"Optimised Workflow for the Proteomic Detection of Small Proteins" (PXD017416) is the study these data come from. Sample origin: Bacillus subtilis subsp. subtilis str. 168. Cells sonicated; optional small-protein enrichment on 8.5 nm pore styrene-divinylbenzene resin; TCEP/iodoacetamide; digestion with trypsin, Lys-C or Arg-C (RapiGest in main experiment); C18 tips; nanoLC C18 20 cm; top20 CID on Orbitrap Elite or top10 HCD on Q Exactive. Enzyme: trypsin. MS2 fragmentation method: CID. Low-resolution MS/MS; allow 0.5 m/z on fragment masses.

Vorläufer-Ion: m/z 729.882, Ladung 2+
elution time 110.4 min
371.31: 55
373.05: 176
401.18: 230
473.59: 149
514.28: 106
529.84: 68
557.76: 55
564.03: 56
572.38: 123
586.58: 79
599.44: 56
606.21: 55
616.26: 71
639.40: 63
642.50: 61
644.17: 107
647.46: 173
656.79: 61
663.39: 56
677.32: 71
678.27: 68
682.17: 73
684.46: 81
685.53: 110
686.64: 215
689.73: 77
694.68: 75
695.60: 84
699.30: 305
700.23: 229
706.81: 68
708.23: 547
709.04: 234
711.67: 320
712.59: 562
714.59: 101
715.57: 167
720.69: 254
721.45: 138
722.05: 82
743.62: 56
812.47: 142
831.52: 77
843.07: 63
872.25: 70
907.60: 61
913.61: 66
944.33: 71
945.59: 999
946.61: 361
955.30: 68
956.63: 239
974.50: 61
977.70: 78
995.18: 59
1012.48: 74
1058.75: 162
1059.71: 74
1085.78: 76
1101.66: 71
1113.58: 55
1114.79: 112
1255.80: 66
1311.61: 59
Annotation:
572.38  y5
685.53  y6
945.59  y8
473.59  y8^2
1058.75  y9
529.84  y9^2
586.58  y10^2
644.17  y11^2
401.18  b3
514.28  b4
1255.80  b10
831.52  y7-NH3
720.69  prec-H2O^2
946.61  y8 M+1
1059.71  y9 M+1
Proposed peptide: [+43.0058]-EDILPYLRPDGK [80%]; another sequence or form [20%]
Precursor neutral mass: 1457.749 Da